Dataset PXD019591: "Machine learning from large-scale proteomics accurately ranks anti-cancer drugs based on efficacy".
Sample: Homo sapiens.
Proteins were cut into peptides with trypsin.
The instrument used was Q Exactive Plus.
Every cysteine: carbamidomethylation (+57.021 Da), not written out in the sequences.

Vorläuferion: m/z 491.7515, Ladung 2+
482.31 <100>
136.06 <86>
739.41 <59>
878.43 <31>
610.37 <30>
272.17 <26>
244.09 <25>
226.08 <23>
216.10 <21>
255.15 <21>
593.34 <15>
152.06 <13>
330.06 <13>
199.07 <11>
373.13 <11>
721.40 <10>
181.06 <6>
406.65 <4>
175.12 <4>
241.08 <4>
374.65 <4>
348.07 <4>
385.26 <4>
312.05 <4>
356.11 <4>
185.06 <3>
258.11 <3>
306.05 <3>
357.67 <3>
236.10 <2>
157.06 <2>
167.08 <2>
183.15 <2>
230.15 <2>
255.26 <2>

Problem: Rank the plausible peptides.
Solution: NEEQPLPR - 0.99

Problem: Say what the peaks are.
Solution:
mz,ion
175.12,y1
216.10,a2
226.08,b2-H2O
244.09,b2
255.15,y2-NH3
258.11,int EQ
272.17,y2
356.11,b3-NH3
373.13,b3
385.26,y3
482.31,y4
593.34,y5-NH3
610.37,y5
721.40,y6-H2O
739.41,y6

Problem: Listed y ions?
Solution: y1, y2, y3, y4, y5 and y6.